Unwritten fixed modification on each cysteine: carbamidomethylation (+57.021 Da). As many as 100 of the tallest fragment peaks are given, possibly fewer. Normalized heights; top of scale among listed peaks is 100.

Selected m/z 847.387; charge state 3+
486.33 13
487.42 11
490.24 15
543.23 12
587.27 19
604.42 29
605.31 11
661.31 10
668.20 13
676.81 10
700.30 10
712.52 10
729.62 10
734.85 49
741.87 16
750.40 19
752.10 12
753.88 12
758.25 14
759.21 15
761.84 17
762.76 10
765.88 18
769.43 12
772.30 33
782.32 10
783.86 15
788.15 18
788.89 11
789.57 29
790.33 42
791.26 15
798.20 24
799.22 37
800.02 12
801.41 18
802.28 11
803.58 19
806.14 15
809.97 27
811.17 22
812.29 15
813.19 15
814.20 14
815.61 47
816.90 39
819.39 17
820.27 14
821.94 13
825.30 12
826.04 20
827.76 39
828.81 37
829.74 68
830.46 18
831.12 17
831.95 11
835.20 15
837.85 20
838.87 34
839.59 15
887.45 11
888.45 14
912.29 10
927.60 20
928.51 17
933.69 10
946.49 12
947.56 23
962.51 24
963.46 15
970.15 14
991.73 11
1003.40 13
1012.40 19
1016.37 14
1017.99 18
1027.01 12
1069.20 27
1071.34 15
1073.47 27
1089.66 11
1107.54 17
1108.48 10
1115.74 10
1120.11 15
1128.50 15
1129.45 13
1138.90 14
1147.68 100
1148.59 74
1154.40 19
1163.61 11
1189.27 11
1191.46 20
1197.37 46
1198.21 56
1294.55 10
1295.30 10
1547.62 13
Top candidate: VWTSGQVEEYDLDADDINSRVE (prob. 0.99)
Calculated monoisotopic mass: 2539.1351 Da
Bonds covered: 11 of 21
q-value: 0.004
From protein: Aquaporin-1 (AQP1, P29972)
Position in protein: 244-265
Taxon: Homo sapiens
Precursor neutral mass: 2539.139 Da
Termini: one end was not made by the enzyme
Order not fixed by the main ion series: V1-V7, Y10-D11, L12-D13, S19-R20
Assignments: 490.24 -> y4+, 604.42 -> y5+, 605.31 -> y5+ iso1, 758.25 -> b7+, 761.84 -> b13++, 827.76 -> y14++, 887.45 -> b8+, 912.29 -> b16++, 947.56 -> y8+, 1016.37 -> b9+, 1147.68 -> b20++, 1197.37 -> b21++, 1294.55 -> b11+

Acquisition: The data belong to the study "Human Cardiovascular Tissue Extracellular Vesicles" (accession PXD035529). Proteolysis was carried out with trypsin. Spectra were acquired by CID fragmentation; the instrument was Orbitrap Fusion Lumos. MS2 resolution: low (0.5 m/z tolerance).